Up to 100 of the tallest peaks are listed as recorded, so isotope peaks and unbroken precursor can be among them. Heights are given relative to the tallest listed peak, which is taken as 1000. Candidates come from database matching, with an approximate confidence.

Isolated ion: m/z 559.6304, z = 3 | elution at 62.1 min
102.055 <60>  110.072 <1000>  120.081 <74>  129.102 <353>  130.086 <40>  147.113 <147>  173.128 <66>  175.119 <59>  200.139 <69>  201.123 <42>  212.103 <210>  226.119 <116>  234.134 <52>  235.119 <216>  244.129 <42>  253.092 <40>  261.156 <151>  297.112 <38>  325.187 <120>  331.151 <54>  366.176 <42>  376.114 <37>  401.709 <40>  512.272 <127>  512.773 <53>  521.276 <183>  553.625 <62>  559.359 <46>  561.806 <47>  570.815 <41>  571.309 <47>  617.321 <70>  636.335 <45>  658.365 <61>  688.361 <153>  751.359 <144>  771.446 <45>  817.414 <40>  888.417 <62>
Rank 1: HPNIITLHDVFENK (prob. 99%)
Explained intensity: 80% | Protein: Death-associated protein kinase 3 (Dapk3, O54784) | Position in protein: 73-86 | Organism: Mus musculus | Residues whose order the peaks leave open: H1-P2, N3-L7, F11-E12
Assignments:
102.055	imm(E)
110.072	imm(H)
120.081	imm(F)
129.102	y1-H2O
130.086	y1-NH3
147.113	y1
212.103	int(PN)
235.119	b2
244.129	y2-NH3
253.092	int(HD)
261.156	y2
325.187	int(PNI)
331.151	b3-H2O
366.176	int(LHD)
512.272	b9-H2O(2+)
512.773	b9-H2O(2+) 13C
521.276	b9(2+)
553.625	p-H2O(3+)
561.806	b10-H2O(2+)
570.815	b10(2+)
636.335	y5
658.365	b6-H2O
751.359	y6
771.446	b7-H2O
888.417	y7

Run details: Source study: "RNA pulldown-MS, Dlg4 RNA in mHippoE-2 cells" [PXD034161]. The specimen is from Mus musculus. Biotinylated synthetic RNA baits (A or m6A) on streptavidin-agarose incubated with mHippoE-2 cell lysate, washed at least five times, eluted with free biotin; LC-MS/MS on Q Exactive HF. The sample: strain: mHippoE-2; material: hippocampal cell line lysate; extract: RNA pulldown, streptavidin-agarose, biotin elution. Proteolytic enzyme: trypsin. What were the spectra measured on? Q Exactive HF.